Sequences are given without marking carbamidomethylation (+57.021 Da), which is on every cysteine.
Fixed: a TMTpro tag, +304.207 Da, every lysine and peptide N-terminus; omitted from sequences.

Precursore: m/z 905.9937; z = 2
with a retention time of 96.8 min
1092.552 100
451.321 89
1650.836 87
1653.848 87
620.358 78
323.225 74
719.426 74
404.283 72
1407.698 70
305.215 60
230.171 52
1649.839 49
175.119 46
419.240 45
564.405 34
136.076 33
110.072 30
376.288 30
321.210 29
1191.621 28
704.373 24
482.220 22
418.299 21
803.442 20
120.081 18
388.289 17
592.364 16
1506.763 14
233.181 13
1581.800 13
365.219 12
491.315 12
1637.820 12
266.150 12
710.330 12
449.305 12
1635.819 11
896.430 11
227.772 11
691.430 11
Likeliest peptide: VSEVPVSVVECFR
Estimated confidence: confident, 99%
Error: +6.0 ppm; Explained intensity: 45%; From protein: Pre-rRNA-processing protein TSR1 homolog (TSR1, Q2NL82); Position in protein: 562-574; Residues whose order the peaks leave open: P5-V6, S7-V8, V9-E10, C11-F12
Marked peaks: 175.119 y1 | 482.220 y3 | 710.330 y5 | 896.430 y7 | 1092.552 y9 | 1191.621 y10 | 1407.698 y12 | 404.283 b1 | 491.315 b2 | 620.358 b3 | 719.426 b4 | 376.288 a1 | 592.364 a3 | 691.430 a4 | 120.081 imm. F | 305.215 intact tag

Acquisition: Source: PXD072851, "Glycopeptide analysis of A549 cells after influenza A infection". Sample details: organism: Homo sapiens; influenza A virus; strain: A549; material: cells; fraction: F13. The enzyme used for digestion was trypsin. The experiment used HCD for fragmentation.